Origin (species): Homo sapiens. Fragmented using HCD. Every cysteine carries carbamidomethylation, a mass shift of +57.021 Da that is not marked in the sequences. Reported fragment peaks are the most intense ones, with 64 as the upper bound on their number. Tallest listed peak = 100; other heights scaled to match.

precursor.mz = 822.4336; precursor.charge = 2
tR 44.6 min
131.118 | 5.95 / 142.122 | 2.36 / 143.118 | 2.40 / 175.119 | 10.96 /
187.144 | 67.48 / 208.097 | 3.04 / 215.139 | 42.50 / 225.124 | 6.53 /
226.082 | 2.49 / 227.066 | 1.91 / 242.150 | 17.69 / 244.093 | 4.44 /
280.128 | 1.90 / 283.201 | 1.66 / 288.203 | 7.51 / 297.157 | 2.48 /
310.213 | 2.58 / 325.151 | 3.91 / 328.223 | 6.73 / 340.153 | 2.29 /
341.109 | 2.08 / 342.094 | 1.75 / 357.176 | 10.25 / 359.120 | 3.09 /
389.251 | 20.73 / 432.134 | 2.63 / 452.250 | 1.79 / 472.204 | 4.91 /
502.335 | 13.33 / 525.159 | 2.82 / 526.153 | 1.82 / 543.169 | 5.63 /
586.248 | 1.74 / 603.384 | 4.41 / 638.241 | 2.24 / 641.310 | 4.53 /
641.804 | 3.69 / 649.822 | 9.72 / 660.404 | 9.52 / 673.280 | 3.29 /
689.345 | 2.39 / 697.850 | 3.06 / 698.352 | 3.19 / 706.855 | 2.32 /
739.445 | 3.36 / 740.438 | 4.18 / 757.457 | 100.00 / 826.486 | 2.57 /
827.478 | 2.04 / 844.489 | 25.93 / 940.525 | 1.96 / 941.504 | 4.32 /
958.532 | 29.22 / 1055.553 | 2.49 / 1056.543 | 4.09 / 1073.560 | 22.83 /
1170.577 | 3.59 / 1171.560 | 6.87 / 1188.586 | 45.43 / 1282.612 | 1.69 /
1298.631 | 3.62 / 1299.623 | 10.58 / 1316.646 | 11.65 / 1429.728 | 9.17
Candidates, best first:
* TILQDDNSPGTLTLR	99%
Mods: none
Chemical formula: C69H118N20O26
Calculated mass: 1642.8526 Da
Error: +0.0 ppm
Explained intensity: 85%
Species: Homo sapiens
Precursor neutral mass: 1642.853 Da
Order not shown by the fragments: T1-I2
Peaks accounted for:
175.119 → y1+
187.144 → a2+
215.139 → b2+
242.150 → internal LQ
244.093 → internal QD
288.203 → y2+
310.213 → b3-H2O+
328.223 → b3+
357.176 → internal LQD
359.120 → internal QDD
389.251 → y3+
432.134 → internal DDNS
472.204 → internal LQDD
502.335 → y4+
603.384 → y5+
649.822 → y12-H2O++
660.404 → y6+
706.855 → y13-NH3++
739.445 → y7-H2O+
757.457 → y7+
826.486 → y8-H2O+
844.489 → y8+
940.525 → y9-H2O+
941.504 → y9-NH3+
958.532 → y9+
1055.553 → y10-H2O+
1073.560 → y10+
1170.577 → y11-H2O+
1171.560 → y11-NH3+
1188.586 → y11+
1298.631 → y12-H2O+
1299.623 → y12-NH3+
1316.646 → y12+
1429.728 → y13+